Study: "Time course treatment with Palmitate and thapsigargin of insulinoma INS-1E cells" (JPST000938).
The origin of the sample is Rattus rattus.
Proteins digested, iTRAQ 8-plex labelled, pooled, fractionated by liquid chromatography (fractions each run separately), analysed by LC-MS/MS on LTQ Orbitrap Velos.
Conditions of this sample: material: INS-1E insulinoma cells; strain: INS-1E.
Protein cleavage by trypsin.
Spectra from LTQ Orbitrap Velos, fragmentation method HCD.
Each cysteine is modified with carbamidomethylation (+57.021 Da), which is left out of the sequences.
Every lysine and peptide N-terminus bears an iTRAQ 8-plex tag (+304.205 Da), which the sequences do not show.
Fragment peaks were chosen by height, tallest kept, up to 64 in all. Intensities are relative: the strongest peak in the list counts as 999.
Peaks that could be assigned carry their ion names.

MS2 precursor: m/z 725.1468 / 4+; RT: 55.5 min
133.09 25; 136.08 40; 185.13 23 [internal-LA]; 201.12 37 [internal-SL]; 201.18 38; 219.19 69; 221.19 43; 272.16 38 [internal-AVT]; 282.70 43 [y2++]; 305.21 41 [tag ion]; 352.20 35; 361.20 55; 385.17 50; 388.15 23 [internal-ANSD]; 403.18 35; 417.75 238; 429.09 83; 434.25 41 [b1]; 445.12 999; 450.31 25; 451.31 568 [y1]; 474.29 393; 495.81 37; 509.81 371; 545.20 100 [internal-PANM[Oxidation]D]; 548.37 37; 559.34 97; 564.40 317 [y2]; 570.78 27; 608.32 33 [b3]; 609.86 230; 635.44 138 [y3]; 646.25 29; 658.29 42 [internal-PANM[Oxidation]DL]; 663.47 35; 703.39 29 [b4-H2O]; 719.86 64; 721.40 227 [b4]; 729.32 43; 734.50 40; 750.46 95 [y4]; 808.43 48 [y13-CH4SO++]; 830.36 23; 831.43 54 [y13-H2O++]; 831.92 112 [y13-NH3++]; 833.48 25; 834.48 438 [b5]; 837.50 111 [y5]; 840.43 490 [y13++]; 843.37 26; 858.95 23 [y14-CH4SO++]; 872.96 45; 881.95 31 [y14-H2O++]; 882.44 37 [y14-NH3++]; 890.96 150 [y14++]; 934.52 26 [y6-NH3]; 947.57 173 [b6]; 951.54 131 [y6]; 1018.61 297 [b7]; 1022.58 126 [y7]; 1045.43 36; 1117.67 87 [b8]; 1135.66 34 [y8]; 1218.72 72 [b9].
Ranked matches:
  ESSLILAVTPANM[Oxidation]DLANSDALK, 0.99
Elemental formula: C111[13C]14H213N31[15N]2O42S; Mass error: -3.3 ppm; Intensity explained: 56%; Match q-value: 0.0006; Observed mass: 2896.558 Da